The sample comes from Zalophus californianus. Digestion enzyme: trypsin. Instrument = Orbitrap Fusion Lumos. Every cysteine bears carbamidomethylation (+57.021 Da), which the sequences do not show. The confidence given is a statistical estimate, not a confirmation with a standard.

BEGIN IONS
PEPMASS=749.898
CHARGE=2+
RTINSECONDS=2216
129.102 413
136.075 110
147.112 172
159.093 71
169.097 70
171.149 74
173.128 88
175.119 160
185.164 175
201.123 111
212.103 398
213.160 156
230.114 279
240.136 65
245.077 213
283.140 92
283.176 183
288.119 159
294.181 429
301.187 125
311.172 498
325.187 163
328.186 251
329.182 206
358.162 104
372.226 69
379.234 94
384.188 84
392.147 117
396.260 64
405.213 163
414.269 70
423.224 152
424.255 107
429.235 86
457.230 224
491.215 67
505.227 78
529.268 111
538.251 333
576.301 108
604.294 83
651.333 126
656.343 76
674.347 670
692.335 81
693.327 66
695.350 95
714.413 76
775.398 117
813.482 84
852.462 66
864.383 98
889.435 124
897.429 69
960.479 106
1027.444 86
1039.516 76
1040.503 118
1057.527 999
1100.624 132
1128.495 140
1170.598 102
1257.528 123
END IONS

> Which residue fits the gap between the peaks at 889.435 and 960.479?
Taking the difference yields 71.044, in agreement with alanine (A), residue mass 71.037.

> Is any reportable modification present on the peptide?
No reportable modification.

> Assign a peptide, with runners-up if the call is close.
GATVLPANTPGTAGSGK, probability 0.99

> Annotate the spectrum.
147.11 = y1 | 674.35 = y8 | 775.40 = y9 | 889.44 = y10 | 960.48 = y11 | 1057.53 = y12 | 529.27 = y12^2+ | 1170.60 = y13 | 230.11 = b3 | 329.18 = b4 | 129.10 = y1-H2O | 656.34 = y8-H2O | 1039.52 = y12-H2O | 1040.50 = y12-NH3 | 212.10 = b3-H2O | 311.17 = b4-H2O | 424.26 = b5-H2O | 301.19 = a4 | 283.14 = int(PAN) | 384.19 = int(PANT)

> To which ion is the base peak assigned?
The peak at m/z 1057.527 comes from y12, that is, the last 12 residues (PANTPGTAGSGK), charge 1+.

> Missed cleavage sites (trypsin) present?
There are none.

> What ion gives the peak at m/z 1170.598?
For m/z 1170.598, the assignment is y13: the last 13 residues (LPANTPGTAGSGK), charge 1+.

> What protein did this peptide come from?
Oxysterol-binding protein (LOC113914489, A0A6J2BWY5), residues 324 to 340.